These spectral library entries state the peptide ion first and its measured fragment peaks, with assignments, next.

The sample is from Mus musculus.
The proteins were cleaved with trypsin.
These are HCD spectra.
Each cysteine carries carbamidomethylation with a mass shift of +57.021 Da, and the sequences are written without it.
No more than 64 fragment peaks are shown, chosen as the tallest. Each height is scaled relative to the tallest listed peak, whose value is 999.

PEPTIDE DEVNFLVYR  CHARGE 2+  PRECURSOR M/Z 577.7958
110.071  47
120.080  134 <Imm-F>
123.081  49
129.102  63
130.085  33
131.247  32
133.086  66
136.076  87 <Imm-Y>
147.114  31
149.045  132
157.098  49
159.092  34
167.056  92
169.085  30
175.119  140 <y_1>
181.061  77
183.114  57
199.072  39
214.121  47
217.082  201 <a_2>
221.084  246
228.890  29
232.141  59
234.125  33
239.095  255
245.076  380 <b_2>
262.120  36
281.051  65
284.125  44
285.009  322
299.062  269
300.061  54
321.157  50 <y_2-17>
338.182  90 <y_2>
344.974  71
355.069  999
400.987  59
415.034  78
418.996  138
437.181  51
437.252  127 <y_3>
462.272  41
531.252  39
550.332  163 <y_4>
556.308  32
559.299  35
633.294  50
678.316  59
697.404  116 <y_5>
749.367  87
794.419  55 <y_6-17>
811.443  331 <y_6>
822.415  56
910.515  167 <y_7>
Posterior probability: 99%